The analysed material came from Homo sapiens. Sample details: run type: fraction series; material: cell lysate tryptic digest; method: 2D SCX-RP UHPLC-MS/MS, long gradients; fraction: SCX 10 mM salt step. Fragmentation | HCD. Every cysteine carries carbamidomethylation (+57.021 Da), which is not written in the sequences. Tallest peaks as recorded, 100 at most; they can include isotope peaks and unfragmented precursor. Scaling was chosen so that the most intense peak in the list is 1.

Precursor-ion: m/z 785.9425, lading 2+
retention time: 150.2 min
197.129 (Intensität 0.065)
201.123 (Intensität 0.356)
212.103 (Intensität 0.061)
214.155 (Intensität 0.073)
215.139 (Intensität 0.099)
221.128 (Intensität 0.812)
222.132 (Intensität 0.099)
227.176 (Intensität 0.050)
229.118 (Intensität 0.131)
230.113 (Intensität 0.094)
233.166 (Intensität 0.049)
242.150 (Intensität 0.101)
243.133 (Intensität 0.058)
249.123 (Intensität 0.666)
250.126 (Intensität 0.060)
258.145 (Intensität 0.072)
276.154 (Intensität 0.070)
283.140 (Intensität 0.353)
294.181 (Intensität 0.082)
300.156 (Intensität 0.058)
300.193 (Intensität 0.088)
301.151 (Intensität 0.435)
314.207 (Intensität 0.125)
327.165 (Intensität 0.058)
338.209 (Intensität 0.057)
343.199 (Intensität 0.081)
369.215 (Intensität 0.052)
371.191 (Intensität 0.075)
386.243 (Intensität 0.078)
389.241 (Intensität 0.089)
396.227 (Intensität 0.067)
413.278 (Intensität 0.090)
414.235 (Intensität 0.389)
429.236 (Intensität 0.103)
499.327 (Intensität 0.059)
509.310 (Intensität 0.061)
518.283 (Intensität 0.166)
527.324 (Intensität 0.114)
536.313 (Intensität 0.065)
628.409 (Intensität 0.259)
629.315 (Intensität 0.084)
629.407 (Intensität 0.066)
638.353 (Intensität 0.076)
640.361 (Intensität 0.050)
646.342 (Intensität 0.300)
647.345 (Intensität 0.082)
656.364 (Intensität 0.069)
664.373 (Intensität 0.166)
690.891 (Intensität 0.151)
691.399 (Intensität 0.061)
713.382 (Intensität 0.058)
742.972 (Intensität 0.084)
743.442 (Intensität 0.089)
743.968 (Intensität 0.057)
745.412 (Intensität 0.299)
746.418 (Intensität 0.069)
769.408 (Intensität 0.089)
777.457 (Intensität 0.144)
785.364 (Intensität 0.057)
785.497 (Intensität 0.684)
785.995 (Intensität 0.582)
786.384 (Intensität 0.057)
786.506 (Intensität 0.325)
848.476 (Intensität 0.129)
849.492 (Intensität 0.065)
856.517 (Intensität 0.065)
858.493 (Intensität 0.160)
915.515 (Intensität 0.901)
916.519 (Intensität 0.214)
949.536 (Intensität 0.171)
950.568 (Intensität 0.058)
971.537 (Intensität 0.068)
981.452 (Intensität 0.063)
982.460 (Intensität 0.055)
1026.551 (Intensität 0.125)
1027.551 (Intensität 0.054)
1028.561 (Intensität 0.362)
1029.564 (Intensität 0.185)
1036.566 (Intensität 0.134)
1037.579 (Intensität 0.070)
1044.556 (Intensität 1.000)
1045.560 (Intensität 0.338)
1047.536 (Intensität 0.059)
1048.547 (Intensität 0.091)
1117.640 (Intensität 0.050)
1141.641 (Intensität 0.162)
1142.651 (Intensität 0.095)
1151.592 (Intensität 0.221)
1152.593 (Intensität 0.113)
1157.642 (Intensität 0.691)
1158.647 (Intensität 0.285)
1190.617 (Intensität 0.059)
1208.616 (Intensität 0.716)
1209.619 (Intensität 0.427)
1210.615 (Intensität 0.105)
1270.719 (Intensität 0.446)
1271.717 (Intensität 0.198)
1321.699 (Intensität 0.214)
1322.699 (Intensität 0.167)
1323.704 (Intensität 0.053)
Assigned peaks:
internal-TQ-H2O 212.103
internal-QL-CO 214.155
internal-LE-CO 215.139
internal-LL 227.176
internal-TQ 230.113
internal-QL 242.150
internal-LE 243.133
y2-H2O 258.145
y2 276.154
b3-H2O 283.140
internal-LEG 300.156
b3 301.151
internal-TQL 343.199
internal-QEL 371.191
a4 386.243
y3 389.241
b4-H2O 396.227
b4 414.235
a5 499.327
b5-H2O 509.310
y4 518.283
b5 527.324
y5-NH3 629.315
b6-H2O 638.353
y5 646.342
y5 iso1 647.345
b6 656.364
y12-H2O^2+ 690.891
y12-H2O^2+ iso1 691.399
b7 713.382
y6 745.412
y6 iso1 746.418
y7 858.493
y8 915.515
y8 iso1 916.519
y9-H2O 1026.551
y9-H2O iso1 1027.551
b10-NH3 1036.566
y9 1044.556
y9 iso1 1045.560
y10 1157.642
y10 iso1 1158.647
y11 1270.719
y11 iso1 1271.717
Best candidate: ATQLLEGLVQELQ(+0.98)K
Estimated probability: 99%
Molecular formula: C69H119N17O24
Calculated mass: 1569.8614 Da
Precursor mass error: +5.8 ppm